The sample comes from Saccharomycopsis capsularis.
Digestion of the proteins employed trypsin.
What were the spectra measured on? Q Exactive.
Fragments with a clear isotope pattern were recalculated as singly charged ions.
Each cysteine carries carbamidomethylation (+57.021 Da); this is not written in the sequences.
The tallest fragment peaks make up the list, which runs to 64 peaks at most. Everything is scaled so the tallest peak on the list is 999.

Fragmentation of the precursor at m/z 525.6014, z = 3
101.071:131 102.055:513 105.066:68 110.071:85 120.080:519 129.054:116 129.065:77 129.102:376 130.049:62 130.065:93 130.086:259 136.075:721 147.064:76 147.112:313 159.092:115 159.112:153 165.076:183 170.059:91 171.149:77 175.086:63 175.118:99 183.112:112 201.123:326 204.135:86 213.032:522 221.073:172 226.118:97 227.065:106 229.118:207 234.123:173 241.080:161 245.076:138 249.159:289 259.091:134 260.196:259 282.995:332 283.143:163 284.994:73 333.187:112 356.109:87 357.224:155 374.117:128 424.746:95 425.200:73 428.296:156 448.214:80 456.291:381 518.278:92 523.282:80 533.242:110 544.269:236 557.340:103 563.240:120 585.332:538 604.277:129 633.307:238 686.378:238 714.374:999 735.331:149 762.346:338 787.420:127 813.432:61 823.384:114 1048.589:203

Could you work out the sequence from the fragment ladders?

At charge 3+, a precursor m/z of 525.6014 gives a neutral mass of 1573.782 Da.

Reading the y ions from the C-terminus, with water plus a proton (19.018) as the start:
y1 147.112: +128.094 = K
y2 260.196: +113.084 = L/I
y4 518.278: +258.082 = perhaps E + E
y5 633.307: +115.029 = D
y6 762.346: +129.039 = E
From the final y ion to the full peptide (MH+): 812.44 = a gap, not read here

b series | from N-terminus | start H+ (1.007):
b? 357.224: +356.217 = a gap, not read here
b? 456.291: +99.067 = V
b? 585.332: +129.041 = E
b? 714.374: +129.042 = E

From b 714.374, y 762.346 and the neutral mass: 99.08 = V

What the steps support is [gap 356.217]VEEVED[gap 258.082]LK; they leave the rest open. L stands for leucine or isoleucine, which have the same mass.

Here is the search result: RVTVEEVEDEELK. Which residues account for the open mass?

- RVT: calculated 356.217, observed 356.217
- EE: calculated 258.085, observed 258.082
The whole peptide comes to 1573.784 Da, against 1573.782 measured.

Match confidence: 99%
Peak annotations: Imm-E 102.06, b2-NH3++ 120.08, y1-H2O 129.10, y1-NH3 130.09, y1 147.11, y2 260.20, EDE-H2O internal 356.11, b3 357.22, EDE internal 374.12, a4 428.30, b4 456.29, y4 518.28, a5 557.34, b5 585.33, y5 633.31, a6 686.38, b6 714.37, y6 762.35